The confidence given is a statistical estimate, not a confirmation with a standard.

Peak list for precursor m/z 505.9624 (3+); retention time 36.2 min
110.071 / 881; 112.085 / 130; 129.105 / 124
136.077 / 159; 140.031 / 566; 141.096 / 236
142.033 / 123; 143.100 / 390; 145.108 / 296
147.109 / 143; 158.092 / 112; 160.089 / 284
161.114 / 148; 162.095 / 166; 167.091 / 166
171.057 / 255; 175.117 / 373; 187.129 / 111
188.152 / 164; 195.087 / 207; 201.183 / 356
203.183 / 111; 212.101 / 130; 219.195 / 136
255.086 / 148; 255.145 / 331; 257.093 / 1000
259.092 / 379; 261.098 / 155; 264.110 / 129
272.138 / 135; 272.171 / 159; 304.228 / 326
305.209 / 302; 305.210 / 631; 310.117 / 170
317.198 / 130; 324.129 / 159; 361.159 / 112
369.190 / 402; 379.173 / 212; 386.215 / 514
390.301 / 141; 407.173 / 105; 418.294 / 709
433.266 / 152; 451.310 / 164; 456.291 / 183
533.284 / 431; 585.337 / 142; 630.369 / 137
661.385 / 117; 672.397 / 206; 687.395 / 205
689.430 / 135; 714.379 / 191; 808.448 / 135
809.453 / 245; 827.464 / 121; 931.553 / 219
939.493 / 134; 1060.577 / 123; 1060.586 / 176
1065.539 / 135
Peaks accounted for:
175.117: y1
272.171: y2
456.291: y4
585.337: y5
714.379: y6
827.464: y7
418.294: b1
689.430: b3
931.553: b5
1060.586: b6
158.092: y1-NH3
255.145: y2-NH3
809.453: y7-H2O
672.397: b3-NH3
390.301: a1
112.085: imm(R-NH3)
305.210: tag ion
Matches:
* [iTRAQ8plex]-IRDIEEAIPR (99%)
PTMs: an iTRAQ 8-plex tag on the N-terminus
Chemical formula: C59[13C]7H114N19[15N]O20
Calculated mass: 1514.8723 Da
Precursor error: -4.6 ppm
Bond coverage: 7 of 9
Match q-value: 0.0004
Precursor neutral mass: 1514.865 Da
Order not shown by the fragments: R2-D3, A7-I8

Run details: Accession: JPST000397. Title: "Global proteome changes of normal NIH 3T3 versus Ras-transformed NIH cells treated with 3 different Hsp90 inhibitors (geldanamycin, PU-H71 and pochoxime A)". Derived from Mus musculus. The sample: material: cultured fibroblast cells; time: 24 h treatment; medium: DMEM with 10% fetal bovine serum; mixed in run: normal NIH-3T3 and Ras-transformed NIH-3T3 cells treated with vehicle (DMSO), geldanamycin, PU-H71 or pochoxime A. Enzyme: trypsin. The data come from TripleTOF 5600.